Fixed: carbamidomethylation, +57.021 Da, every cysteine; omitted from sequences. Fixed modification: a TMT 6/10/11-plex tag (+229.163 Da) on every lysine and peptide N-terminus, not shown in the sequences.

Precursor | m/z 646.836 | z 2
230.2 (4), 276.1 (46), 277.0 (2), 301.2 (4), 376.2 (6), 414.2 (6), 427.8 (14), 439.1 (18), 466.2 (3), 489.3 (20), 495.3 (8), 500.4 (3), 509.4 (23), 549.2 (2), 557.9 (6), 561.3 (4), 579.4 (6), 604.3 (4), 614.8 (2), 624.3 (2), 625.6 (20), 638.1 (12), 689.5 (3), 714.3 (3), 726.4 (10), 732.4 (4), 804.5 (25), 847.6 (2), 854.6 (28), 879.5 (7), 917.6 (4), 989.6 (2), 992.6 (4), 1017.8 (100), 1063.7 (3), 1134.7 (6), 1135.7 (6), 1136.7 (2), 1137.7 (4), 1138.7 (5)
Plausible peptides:
- VHLFQYPC	near certain, 99%
Modified residues: only the fixed ones | Formula: C58[13C]4H90N13[15N]O14S | Share of listed intensity explained: 64% | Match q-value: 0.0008 | Cleavage: one end was not made by the enzyme | Residues the ladder does not order: V1-H2, P7-C8
Fragment ions: y2 276.1 | a1 301.2 | b5++ 427.8 | y3 439.1 | b2 466.2 | b6++ 509.4 | y4-H2O 549.2 | b3-H2O 561.3 | b3 579.4 | precursor-H2O++ 638.1 | y5 714.3 | b4 726.4 | b5 854.6 | a6 989.6 | b6 1017.8

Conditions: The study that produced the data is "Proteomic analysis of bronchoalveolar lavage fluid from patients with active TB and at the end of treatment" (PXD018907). The biological material was derived from Homo sapiens. Exploratory study of the host proteome in bronchoalveolar lavage fluid supernatant from tuberculosis patients, comparing active pretreatment TB cases with clinically cured patients at the end of standard 6-month therapy (one of whom later relapsed). All ten patient samples were multiplexed in a single TMT 10-plex set and fractionated into 10 fractions before LC-MS. Digestion of the proteins employed trypsin. The peptide ions were fragmented by CID; the mass spectrometer was Orbitrap Fusion Lumos. Fragment tolerance: 0.5 m/z.